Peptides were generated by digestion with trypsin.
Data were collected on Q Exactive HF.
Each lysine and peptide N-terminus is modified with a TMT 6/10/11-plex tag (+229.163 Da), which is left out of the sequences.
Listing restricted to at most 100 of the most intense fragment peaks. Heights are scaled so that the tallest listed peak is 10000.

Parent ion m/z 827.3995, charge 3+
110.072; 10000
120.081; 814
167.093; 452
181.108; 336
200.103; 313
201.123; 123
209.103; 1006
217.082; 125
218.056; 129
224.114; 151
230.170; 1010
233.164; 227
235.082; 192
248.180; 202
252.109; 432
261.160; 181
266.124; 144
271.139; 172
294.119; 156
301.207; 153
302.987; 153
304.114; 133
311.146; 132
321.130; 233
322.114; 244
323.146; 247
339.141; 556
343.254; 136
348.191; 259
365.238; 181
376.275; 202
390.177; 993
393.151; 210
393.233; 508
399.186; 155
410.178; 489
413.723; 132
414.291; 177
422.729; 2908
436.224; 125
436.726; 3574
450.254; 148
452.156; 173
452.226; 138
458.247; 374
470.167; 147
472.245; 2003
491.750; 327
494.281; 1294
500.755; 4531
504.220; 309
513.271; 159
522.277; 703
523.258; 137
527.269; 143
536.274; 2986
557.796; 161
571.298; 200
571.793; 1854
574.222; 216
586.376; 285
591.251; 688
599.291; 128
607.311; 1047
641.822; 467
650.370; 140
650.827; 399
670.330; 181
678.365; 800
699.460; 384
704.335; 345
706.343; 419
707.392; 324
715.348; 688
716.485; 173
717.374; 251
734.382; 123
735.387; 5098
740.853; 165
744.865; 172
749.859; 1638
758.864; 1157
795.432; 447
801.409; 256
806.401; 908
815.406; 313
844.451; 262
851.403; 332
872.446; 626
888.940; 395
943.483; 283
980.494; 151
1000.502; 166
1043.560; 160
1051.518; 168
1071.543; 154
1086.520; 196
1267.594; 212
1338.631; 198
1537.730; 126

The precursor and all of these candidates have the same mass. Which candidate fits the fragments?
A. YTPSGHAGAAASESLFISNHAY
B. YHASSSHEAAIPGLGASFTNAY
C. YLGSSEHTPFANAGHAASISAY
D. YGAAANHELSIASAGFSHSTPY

Answer: A
The b and y ion matches total 29 for A, 2 for B, 2 for C and 2 for D.

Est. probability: 0.99
Ion assignments: H immonium (110.07); F immonium (120.08); internal HA-CO (181.11); internal AGA (200.10); internal SL (201.12); internal HA (209.10); internal SE (217.08); internal NH-CO (224.11); cleaved tag (230.17); internal LF-CO (233.16); internal NH (252.11); internal LF (261.16); internal GHA (266.12); internal AGAA (271.14); internal SES (304.11); internal SNH-H2O (321.13); internal NHA (323.15); internal SNH (339.14); internal SLF (348.19); a1 (365.24); y3 (390.18); b1 (393.23); internal SNHA (410.18); b6++ (436.73); internal ISNH (452.23); b7++ (472.25); b8-H2O++ (491.75); b2 (494.28); b8++ (500.76); y4 (504.22); b9-H2O++ (527.27); b9++ (536.27); b10++ (571.79); y5-NH3 (574.22); y5 (591.25); b11++ (607.31); b12-H2O++ (641.82); a4 (650.37); b12++ (650.83); b4 (678.37); y6 (704.34); b13-H2O++ (706.34); a5 (707.39); b13++ (715.35); b5-H2O (717.37); b5 (735.39); y14++ (740.85); b14-H2O++ (749.86); b14++ (758.86); b15-H2O++ (806.40); b15++ (815.41); a6 (844.45); y7 (851.40); b6 (872.45); b16++ (888.94); b7 (943.48); b8 (1000.50); y9 (1051.52); b9 (1071.54); y11 (1267.59); y12 (1338.63); y15 (1537.73)